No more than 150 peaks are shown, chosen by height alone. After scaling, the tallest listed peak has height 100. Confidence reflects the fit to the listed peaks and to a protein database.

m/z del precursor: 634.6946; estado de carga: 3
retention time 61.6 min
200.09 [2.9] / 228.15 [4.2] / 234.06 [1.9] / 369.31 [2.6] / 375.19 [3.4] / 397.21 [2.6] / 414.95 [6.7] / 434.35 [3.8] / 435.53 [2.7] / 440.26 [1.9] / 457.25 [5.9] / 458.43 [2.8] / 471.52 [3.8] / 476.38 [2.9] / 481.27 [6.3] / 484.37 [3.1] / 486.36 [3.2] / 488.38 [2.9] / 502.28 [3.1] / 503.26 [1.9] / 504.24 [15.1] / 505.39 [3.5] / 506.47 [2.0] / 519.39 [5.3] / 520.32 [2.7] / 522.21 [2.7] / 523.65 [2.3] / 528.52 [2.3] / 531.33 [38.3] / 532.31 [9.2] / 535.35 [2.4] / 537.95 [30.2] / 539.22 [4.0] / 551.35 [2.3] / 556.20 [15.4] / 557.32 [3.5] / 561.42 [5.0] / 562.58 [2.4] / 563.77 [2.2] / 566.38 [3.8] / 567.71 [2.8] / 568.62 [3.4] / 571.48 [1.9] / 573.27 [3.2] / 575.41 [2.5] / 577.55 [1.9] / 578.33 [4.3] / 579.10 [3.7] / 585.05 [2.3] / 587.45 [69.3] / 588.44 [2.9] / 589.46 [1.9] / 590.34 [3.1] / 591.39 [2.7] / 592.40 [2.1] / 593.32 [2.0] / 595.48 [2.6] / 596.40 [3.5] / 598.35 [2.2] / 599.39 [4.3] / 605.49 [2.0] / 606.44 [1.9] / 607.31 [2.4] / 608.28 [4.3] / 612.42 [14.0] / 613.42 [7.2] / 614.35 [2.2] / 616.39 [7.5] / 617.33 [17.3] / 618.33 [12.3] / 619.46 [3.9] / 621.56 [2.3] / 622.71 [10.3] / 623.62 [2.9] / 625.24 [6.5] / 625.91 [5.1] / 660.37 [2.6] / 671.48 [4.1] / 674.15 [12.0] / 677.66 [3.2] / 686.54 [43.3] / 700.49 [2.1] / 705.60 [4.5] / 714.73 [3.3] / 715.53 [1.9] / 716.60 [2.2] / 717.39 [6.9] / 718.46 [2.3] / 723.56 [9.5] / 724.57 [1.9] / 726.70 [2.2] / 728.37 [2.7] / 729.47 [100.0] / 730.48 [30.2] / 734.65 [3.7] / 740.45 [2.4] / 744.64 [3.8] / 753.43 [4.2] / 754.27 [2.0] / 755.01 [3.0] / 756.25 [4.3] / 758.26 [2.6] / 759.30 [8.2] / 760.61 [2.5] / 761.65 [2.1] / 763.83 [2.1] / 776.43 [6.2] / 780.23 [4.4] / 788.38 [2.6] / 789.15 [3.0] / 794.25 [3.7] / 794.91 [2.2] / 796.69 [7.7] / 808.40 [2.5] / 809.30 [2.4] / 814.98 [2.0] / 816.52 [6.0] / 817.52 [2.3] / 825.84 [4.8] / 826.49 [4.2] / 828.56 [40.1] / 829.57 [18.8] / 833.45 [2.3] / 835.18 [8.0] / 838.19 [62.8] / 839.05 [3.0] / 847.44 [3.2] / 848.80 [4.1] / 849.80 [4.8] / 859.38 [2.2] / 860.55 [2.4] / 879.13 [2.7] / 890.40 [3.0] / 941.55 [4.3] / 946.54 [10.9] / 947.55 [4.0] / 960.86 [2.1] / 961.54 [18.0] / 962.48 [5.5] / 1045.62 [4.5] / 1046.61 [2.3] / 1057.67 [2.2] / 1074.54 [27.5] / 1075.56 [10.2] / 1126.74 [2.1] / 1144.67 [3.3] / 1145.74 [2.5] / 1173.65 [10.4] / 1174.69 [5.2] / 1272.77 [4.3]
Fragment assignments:
- y4, 434.35
- y5, 531.33
- y7, 729.47
- y8, 828.56
- y9, 941.55
- y12, 1126.74
- y14(2+), 674.15
- y15(2+), 723.56
- y18(2+), 838.19
- b2, 228.15
- b5, 457.25
- b6, 556.20
- b8, 776.43
- b9, 833.45
- b10, 890.40
- b11, 961.54
- b12, 1074.54
- b12(2+), 537.95
- b13, 1173.65
- b13(2+), 587.45
- b15(2+), 686.54
- y6-18, 612.42
- y16(2+) or b8-17, 759.30
- y5 isotope, 532.31
- b6 isotope, 557.32
- y7 isotope, 730.48
- y8 isotope, 829.57
- b11 isotope, 962.48
- b12 isotope, 1075.56
- b13 isotope, 1174.69
Call: NISAAVGYGGALVVVPSISK - 99%
Modified residues: none; Chemical formula: C86H144N22O26; Error: -0.1 ppm; Explained intensity: 58%; Cleavages seen: 11 of 19; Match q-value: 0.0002; Residues the ladder does not order: N1-I2, S3-A5, G7-Y8, S17-K20

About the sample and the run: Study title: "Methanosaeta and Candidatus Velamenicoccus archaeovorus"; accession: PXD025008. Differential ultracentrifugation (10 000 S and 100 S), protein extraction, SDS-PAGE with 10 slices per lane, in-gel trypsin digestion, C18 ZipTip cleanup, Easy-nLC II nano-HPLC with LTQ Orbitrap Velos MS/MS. Recorded for this sample: run type: fraction series; organism: Methanosaeta and Candidatus Velamenicoccus archaeovorus (enrichment culture); material: cells; medium: methanogenic medium with limonene as carbon source; extract: 10 000 S pellet (10kS cells); fraction: gel slice 01. The proteins were cleaved with trypsin. The instrument was LTQ Orbitrap Velos, and the fragmentation method was CID. Fragments were measured at unit resolution, so match them within 0.5 m/z.